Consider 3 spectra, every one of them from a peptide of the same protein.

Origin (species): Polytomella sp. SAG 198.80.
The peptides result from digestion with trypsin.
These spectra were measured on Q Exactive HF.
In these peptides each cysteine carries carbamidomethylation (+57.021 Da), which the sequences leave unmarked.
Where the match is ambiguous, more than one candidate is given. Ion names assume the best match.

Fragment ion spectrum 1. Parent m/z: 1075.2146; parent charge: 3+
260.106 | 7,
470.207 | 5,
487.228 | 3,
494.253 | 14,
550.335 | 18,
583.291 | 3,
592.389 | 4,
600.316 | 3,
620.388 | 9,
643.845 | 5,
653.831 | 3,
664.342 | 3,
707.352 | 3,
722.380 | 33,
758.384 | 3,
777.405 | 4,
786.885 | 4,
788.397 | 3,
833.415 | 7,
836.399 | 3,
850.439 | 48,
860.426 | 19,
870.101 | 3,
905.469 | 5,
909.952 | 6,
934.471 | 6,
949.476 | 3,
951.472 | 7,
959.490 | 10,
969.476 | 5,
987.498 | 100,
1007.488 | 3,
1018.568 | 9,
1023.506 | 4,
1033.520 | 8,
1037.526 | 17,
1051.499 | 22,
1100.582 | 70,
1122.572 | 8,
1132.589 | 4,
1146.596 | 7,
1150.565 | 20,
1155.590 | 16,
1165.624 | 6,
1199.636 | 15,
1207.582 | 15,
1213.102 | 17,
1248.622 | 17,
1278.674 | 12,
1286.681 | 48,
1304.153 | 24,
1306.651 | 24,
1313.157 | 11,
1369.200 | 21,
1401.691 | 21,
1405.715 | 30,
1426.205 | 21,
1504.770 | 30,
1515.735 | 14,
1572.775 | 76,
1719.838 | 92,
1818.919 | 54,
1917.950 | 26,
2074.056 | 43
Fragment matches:
| m/z | ion |
|---|---|
| 550.335 | y4 |
| 722.380 | y6 |
| 850.439 | y7 |
| 987.498 | y8 |
| 494.253 | y8^2 |
| 1100.582 | y9 |
| 1199.636 | y10 |
| 1286.681 | y11 |
| 643.845 | y11^2 |
| 1401.691 | y12 |
| 1515.735 | y13 |
| 758.384 | y13^2 |
| 1572.775 | y14 |
| 786.885 | y14^2 |
| 1719.838 | y15 |
| 860.426 | y15^2 |
| 1818.919 | y16 |
| 909.952 | y16^2 |
| 1917.950 | y17 |
| 959.490 | y17^2 |
| 2074.056 | y19 |
| 1037.526 | y19^2 |
| 1155.590 | y21^2 |
| 1213.102 | y22^2 |
| 1248.622 | y23^2 |
| 1369.200 | y25^2 |
| 1426.205 | y26^2 |
| 260.106 | b3 |
| 487.228 | b5 |
| 600.316 | b6 |
| 1051.499 | b10 |
| 1150.565 | b11 |
| 1207.582 | b12 |
| 1306.651 | b13 |
| 653.831 | b13^2 |
| 1405.715 | b14 |
| 1504.770 | b15 |
| 969.476 | b19^2 |
| 833.415 | y7-17 |
| 1146.596 | y21-18^2 |
| 1304.153 | y24-17^2 |
| 470.207 | b5-17 |
| 583.291 | b6-17 |
| 1023.506 | a10 |
| 1122.572 | a11 |
Likeliest peptide: GMALNLQADHVGVVVFGNDSVIHQGDLVYR (99%)

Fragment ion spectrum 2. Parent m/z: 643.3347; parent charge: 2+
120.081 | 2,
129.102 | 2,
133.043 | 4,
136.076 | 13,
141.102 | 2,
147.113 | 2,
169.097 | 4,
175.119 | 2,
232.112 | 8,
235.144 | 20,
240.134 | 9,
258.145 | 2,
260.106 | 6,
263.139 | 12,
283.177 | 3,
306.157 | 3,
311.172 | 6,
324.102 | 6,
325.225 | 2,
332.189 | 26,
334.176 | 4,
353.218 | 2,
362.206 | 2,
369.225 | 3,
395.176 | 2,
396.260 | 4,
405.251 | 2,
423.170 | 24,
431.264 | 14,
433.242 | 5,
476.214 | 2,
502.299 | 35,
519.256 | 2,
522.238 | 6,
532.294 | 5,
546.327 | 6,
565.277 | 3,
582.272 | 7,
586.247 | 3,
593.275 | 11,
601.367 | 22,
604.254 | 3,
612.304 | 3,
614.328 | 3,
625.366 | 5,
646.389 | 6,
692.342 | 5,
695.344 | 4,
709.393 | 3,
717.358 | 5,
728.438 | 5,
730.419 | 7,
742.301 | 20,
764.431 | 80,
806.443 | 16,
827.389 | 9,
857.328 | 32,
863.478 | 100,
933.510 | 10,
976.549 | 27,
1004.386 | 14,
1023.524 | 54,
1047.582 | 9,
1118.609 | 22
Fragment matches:
| m/z | ion |
|---|---|
| 147.113 | y1 |
| 332.189 | y3 |
| 431.264 | y4 |
| 502.299 | y5 |
| 601.367 | y6 |
| 764.431 | y7 |
| 1023.524 | y9 |
| 263.139 | b2 |
| 423.170 | b3 |
| 522.238 | b4 |
| 129.102 | y1-18 |
| 258.145 | y2-17 |
| 235.144 | a2 |
| 395.176 | a3 |
| 232.112 | int CV-28 |
| 260.106 | int CV |
| 324.102 | int YC |
| 334.176 | int YVA |
| 362.206 | int VYV |
| 433.242 | int VYVA |
| 133.043 | Imm-C(cam) |
| 136.076 | Imm-Y |
Likeliest peptide: VYCVYVAVGQK (99%)

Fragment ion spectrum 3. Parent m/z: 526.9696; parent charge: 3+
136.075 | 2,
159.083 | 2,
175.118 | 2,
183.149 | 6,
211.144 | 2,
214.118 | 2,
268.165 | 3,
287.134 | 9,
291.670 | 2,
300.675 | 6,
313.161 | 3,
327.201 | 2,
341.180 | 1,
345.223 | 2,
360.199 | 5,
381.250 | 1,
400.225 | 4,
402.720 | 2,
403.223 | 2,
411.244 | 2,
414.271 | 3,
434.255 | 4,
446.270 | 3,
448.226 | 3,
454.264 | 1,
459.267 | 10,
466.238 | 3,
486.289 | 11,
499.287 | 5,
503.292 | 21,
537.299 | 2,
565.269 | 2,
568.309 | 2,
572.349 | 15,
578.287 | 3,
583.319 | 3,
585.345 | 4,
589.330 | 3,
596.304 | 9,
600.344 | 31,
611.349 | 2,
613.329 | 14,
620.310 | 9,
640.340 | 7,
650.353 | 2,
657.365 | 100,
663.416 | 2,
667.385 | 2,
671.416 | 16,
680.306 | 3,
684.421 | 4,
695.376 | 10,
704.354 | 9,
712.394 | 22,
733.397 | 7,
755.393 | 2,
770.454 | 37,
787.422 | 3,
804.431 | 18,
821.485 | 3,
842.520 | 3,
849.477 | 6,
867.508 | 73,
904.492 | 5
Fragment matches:
| m/z | ion |
|---|---|
| 175.118 | y1 |
| 345.223 | y3 |
| 446.270 | y4 |
| 503.292 | y5 |
| 600.344 | y6 |
| 300.675 | y6^2 |
| 657.365 | y7 |
| 770.454 | y8 |
| 867.508 | y9 |
| 434.255 | y9^2 |
| 287.134 | b3 |
| 499.287 | b5 |
| 613.329 | b6 |
| 712.394 | b7 |
| 583.319 | y6-17 |
| 291.670 | y6-18^2 |
| 640.340 | y7-17 |
| 596.304 | b6-17 |
| 695.376 | b7-17 |
| 183.149 | int PI-28 |
| 211.144 | int PI |
| 214.118 | int VN |
| 268.165 | int PIG |
| 327.201 | int IVN |
Likeliest peptide: TGQIVNVPIGPGTLGR (99%)

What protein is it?
ATP synthase subunit alpha (PPAR00522_LOCUS16928, A0A7S0V9Y1, Polytomella parva).

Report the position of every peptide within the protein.
GMALNLQADHVGVVVFGNDSVIHQGDLVYR (117-146), TGQIVNVPIGPGTLGR (147-162), VYCVYVAVGQK (255-265).

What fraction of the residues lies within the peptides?
Sequence coverage is 10% (57 of 562 residues).